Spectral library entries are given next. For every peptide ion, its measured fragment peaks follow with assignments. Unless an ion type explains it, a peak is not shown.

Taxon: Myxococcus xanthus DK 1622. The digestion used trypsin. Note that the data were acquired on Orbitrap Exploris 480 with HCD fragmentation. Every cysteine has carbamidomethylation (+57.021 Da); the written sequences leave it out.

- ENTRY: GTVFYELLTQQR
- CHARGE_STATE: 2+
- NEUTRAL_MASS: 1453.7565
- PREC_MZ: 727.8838
peak_mz Relative label
303.179 22 y2
431.242 20 y3
532.289 59 y4
645.375 55 y5
758.450 70 y6
887.500 87 y7
1050.560 100 y8
1197.621 36 y9
//
ID confidence: 99%

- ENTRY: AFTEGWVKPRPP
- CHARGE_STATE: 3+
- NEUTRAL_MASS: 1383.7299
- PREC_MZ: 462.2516
peak_mz Relative label
456.248 12 precursor-H2O+++
466.278 55 y4
468.776 33 y8++
533.298 25 y9++
583.821 100 y10++
594.374 29 y5
648.349 14 y11-H2O++
657.355 13 y11++
693.443 31 y6
936.547 11 y8
//
ID confidence: 99%